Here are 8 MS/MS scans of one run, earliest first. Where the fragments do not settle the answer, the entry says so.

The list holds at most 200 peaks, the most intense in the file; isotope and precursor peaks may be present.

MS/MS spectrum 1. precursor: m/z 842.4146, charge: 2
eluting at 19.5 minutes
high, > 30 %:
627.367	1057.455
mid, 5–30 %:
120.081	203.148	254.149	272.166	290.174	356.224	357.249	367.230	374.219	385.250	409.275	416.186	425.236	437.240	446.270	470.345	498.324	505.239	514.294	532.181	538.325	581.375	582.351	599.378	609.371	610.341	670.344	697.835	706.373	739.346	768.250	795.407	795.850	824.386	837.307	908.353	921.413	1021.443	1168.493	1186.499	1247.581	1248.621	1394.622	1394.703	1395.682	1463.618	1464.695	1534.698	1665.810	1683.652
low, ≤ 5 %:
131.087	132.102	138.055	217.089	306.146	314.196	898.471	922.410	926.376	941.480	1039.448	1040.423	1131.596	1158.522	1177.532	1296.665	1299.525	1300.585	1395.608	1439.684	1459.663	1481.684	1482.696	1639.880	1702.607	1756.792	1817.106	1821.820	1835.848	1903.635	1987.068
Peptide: LASILEPSS[Phospho]PTAFSAL
Confidence in the match: probable, 90%
Next best: LASILEPS[Phospho]SPTAFSAL (unlikely, 5%)
Modified residues: phosphorylation on S9; Monoisotopic mass: 1682.8168 Da; Precursor mass error: -1.3 ppm; Cleavage: one end was not made by the enzyme; Order taken from the database: L1-S3, P7-S9, P10-A12
Matched peaks under the best match:
mz,ion
120.081,imm. F
132.102,y1
254.149,b3-H2O
272.166,b3
290.174,y3
306.146,int(AFS)
357.249,a4
367.230,b4-H2O
385.250,b4
437.240,y4
498.324,b5
599.378,a6
609.371,b6-H2O
627.367,b6
706.373,y7
1039.448,y10-H2O
1057.455,y10
1158.522,b11-H2O
1168.493,y11-H2O
1186.499,y11
1247.581,b12
1296.665,b13-H3PO4
1481.684,b14
1482.696,b14 M+1
1534.698,b15-H2O

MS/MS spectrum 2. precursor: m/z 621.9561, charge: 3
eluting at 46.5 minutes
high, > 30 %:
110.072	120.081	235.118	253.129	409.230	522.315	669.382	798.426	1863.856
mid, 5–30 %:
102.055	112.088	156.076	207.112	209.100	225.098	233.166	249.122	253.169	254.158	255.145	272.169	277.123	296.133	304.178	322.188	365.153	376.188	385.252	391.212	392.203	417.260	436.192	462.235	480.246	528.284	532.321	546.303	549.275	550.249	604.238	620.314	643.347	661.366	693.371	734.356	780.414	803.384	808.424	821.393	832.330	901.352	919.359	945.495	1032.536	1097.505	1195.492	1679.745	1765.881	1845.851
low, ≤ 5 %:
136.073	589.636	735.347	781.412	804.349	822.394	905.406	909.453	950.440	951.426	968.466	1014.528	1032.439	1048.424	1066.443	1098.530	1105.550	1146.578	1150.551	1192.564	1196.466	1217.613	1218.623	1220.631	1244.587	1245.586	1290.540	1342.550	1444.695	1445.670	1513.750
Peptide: LAHS[Phospho]ASANSFEFLRPH
Confidence in the match: probable, 90%
Next best: LAHSAS[Phospho]ANSFEFLRPH (unlikely, 10%)
Modified residues: phosphorylation on S4; Monoisotopic mass: 1862.8465 Da; Precursor mass error: -0.0 ppm; Cleavage: one end was not made by the enzyme; Order taken from the database: L1-A2, S4-S6
Matched peaks under the best match:
mz,ion
102.055,imm. E
110.072,imm. H
112.088,imm. R-NH3
120.081,imm. F
156.076,y1
235.118,y2-H2O
253.129,y2
304.178,b3-H2O
322.188,b3
391.212,b4-H3PO4
392.203,y3-NH3
409.230,y3
417.260,int(FLR)
522.315,y4
546.303,int(EFLR)
549.275,b6-H3PO4
620.314,b7-H3PO4
669.382,y5
734.356,b8-H3PO4
780.414,y6-H2O
781.412,y6-H2O M+1
798.426,y6
821.393,b9-H3PO4
822.394,b9-H3PO4 M+1
832.330,b8
901.352,b9-H2O
919.359,b9
945.495,y7
968.466,b10-H3PO4
1014.528,y8-H2O
1032.536,y8
1048.424,b10-H2O
1066.443,b10
1097.505,b11-H3PO4
1146.578,y9
1195.492,b11
1217.613,y10
1218.623,y10 M+1
1244.587,b12-H3PO4
1245.586,b12-H3PO4 M+1
1342.550,b12
1444.695,y13-H3PO4
1513.750,b14-H3PO4
1679.745,y14
1863.856,precursor

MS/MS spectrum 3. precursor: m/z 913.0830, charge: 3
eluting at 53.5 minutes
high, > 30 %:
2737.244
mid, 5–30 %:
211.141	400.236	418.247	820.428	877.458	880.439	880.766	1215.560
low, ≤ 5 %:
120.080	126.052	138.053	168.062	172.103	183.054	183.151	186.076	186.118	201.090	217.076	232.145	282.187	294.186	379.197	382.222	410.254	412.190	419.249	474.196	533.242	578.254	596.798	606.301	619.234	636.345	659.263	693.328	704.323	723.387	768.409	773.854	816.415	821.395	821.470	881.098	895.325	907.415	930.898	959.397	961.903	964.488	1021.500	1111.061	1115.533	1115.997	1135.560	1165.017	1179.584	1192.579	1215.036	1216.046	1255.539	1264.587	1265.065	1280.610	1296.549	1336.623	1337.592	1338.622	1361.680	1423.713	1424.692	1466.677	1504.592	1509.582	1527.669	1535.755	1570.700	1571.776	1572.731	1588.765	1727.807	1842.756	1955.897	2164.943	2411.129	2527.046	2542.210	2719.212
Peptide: PLAQYS[Phospho]RPSSFSGSGGGGSGPSGSLFGR
Confidence in the match: unlikely, 25%
Next best: PLAQYSRPSS[Phospho]FSGSGGGGSGPSGSLFGR (unlikely, 20%); PLAQYSRPS[Phospho]SFSGSGGGGSGPSGSLFGR (unlikely, 20%); PLAQY[Phospho]SRPSSFSGSGGGGSGPSGSLFGR (unlikely, 15%); something else (unlikely, 20%)
Matched peaks under the best match:
mz,ion
120.080,imm. F
183.151,a2
211.141,b2
596.798,y14²⁺
636.345,y6
723.387,y7
820.428,y8
877.458,y9
880.439,precursor-H3PO4³⁺
880.766,precursor-H3PO4³⁺ M+1
881.098,precursor-H3PO4³⁺ M+2
907.415,precursor-NH3³⁺
930.898,b19²⁺
959.397,b20²⁺
964.488,y10
1021.500,y11
1115.533,y24-H3PO4²⁺
1135.560,y13
1192.579,y14
1255.539,y26-NH3²⁺
1336.623,y16
1527.669,b14-H2O
1570.700,y18
1842.756,b19-H2O
2164.943,y23
2542.210,y27-H3PO4
2737.244,precursor

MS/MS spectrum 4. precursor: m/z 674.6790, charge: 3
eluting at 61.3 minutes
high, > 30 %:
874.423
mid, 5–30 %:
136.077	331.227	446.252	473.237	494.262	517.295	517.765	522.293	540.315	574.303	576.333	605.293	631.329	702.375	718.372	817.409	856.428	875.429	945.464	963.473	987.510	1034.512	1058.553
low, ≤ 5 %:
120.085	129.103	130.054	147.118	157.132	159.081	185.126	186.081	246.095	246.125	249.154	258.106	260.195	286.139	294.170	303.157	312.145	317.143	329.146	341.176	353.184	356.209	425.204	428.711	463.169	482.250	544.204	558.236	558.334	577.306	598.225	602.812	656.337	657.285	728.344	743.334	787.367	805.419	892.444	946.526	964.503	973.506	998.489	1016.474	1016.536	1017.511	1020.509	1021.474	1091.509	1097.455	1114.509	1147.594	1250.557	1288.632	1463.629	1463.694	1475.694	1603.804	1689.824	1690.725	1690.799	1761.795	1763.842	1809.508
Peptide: unknown

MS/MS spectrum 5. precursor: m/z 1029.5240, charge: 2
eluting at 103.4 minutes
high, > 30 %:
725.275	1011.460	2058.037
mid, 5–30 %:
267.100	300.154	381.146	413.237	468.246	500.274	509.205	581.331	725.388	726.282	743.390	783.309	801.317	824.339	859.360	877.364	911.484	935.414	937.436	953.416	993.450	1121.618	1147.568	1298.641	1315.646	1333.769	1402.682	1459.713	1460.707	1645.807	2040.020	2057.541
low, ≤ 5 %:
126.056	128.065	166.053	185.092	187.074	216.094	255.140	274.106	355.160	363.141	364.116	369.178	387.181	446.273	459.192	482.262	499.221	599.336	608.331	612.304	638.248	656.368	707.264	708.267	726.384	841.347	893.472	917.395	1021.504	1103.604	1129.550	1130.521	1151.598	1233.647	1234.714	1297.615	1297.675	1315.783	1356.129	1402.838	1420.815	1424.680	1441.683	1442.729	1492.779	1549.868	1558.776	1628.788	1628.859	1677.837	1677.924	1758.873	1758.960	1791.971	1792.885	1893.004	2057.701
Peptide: DAILSVGSPAPILVSEGANTM[Oxidation]
Confidence in the match: confident, 99%
Modified residues: oxidation on M21; Monoisotopic mass: 2057.0351 Da; Precursor mass error: -0.8 ppm; Cleavage: one end was not made by the enzyme; Order taken from the database: D1-A2, P9-A10, P11-I12, G17-A18
Matched peaks:
mz,ion
166.053,y1
185.092,int(SP)
187.074,b2
267.100,y2
274.106,int(SEG)
300.154,b3
363.141,y3-H2O
364.116,y3-NH3
381.146,y3
413.237,b4
482.262,b5-H2O
500.274,b5
509.205,y5
581.331,b6-H2O
599.336,b6
638.248,y6
656.368,b7
707.264,y7-H2O
708.267,y7-H2O M+1
725.275,y7
725.388,b8-H2O
726.282,y7 M+1
743.390,b8
824.339,y8
893.472,b10-H2O
911.484,b10
937.436,y9
1103.604,b12-H2O
1121.618,b12
1129.550,y11-H2O
1130.521,y11-NH3
1147.568,y11
1234.714,b13
1298.641,y13-NH3
1315.646,y13
1315.783,b14-H2O
1333.769,b14
1402.682,y14
1420.815,b15
1441.683,y15-H2O
1459.713,y15
1460.707,y15 M+1
1549.868,b16
1558.776,y16
1628.788,y17-NH3
1645.807,y17
1677.924,b18
1758.873,y18
1791.971,b19
1893.004,b20
2058.037,precursor

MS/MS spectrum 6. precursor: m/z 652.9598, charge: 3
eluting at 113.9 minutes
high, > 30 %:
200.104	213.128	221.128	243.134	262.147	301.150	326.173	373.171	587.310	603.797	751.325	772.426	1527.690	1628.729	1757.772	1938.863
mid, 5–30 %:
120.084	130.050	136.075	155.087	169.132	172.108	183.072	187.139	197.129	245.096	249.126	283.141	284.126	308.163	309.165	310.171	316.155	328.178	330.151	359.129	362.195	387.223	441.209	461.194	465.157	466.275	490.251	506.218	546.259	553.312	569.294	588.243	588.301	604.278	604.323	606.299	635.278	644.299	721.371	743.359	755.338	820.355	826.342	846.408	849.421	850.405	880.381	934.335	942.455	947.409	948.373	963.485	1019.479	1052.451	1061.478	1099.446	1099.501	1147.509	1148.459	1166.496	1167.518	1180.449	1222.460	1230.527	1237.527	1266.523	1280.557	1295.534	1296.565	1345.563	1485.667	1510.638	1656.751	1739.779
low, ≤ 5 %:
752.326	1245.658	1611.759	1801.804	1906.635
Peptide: AQTFTIDC[Glutathione]GKPVEDK
Confidence in the match: probable, 85%
Next best: something else (unlikely, 15%)
Modified residues: glutathionylation on C8; Monoisotopic mass: 1955.8605 Da; Precursor mass error: -1.5 ppm; Order taken from the database: A1-Q2, T5-I6, D7-C8, G9-K10, V12-K15
Matched peaks:
mz,ion
120.084,imm. F
172.108,a2
200.104,b2
283.141,b3-H2O
284.126,b3-NH3
301.150,b3
308.163,int(PVE-H2O)
326.173,int(PVE)
373.171,y3-H2O
490.251,y4
569.294,y5-H2O
587.310,y5
755.338,y11²⁺
772.426,y7
820.355,y12-NH3²⁺
1295.534,y9
1656.751,y12
1739.779,y13-H2O
1757.772,y13

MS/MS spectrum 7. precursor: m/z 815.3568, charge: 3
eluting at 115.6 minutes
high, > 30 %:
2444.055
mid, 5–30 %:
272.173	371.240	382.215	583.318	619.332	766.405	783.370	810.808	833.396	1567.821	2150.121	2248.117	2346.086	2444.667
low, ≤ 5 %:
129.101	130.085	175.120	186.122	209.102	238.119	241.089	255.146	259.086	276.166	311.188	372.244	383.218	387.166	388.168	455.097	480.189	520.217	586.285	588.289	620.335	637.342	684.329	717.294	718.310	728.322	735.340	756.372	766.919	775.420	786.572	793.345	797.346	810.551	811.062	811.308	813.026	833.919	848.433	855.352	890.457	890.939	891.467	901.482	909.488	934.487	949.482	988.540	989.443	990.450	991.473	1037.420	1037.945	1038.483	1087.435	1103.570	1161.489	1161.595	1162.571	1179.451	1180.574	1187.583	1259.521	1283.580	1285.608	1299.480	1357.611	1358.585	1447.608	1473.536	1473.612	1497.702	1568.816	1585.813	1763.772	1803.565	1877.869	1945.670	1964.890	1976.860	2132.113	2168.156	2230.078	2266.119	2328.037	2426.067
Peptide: VGS[Phospho]RPGT[Phospho]PGGVSSRPQT[Phospho]PDVPR
Confidence in the match: unlikely, 15%
Next best: VGS[Phospho]RPGTPGGVS[Phospho]SRPQT[Phospho]PDVPR (unlikely, 15%); VGS[Phospho]RPGT[Phospho]PGGVSS[Phospho]RPQTPDVPR (unlikely, 10%); VGS[Phospho]RPGT[Phospho]PGGVS[Phospho]SRPQTPDVPR (unlikely, 10%); something else (possible, 50%)
Matched peaks under the best match:
mz,ion
129.101,a2
175.120,y1
186.122,y3²⁺
255.146,y2-NH3
272.173,y2
371.240,y3
372.244,y3 M+1
382.215,b4-H3PO4
383.218,b4-H3PO4 M+1
480.189,b4
583.318,y5
728.322,b14²⁺
766.405,y15-H3PO4²⁺
989.443,y8
990.450,y8 M+1
1037.420,b19²⁺
1037.945,b20-H3PO4²⁺
1763.772,b17-H3PO4
1964.890,y18
2444.055,precursor

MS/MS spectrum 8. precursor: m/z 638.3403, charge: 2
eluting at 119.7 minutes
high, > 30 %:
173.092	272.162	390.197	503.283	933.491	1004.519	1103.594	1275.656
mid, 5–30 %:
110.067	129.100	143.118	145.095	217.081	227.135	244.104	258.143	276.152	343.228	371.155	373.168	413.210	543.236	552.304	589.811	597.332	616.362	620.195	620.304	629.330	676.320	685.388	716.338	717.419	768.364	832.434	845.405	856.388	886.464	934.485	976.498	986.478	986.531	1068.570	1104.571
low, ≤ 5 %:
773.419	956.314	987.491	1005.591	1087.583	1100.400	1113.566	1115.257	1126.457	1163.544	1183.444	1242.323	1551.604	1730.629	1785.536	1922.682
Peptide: TAVATDTILNQ[Deamidated]K
Confidence in the match: confident, 98%
Modified residues: deamidation on Q11; Monoisotopic mass: 1274.6718 Da; Precursor mass error: -4.5 ppm; Order taken from the database: T1-A2, Q11-K12
Matched peaks:
mz,ion
145.095,a2
173.092,b2
217.081,int(TD)
258.143,y2-H2O
272.162,b3
276.152,y2
373.168,y3-NH3
390.197,y3
503.283,y4
552.304,y10²⁺
616.362,y5
629.330,precursor-H2O²⁺
717.419,y6
773.419,b8
832.434,y7
933.491,y8
986.531,y9-H2O
1004.519,y9
1103.594,y10

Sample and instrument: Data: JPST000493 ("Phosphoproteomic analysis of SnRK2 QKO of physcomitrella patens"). Experimental condition: organism: Physcomitrella patens. The digest was prepared with trypsin. Instrument used: TripleTOF 5600.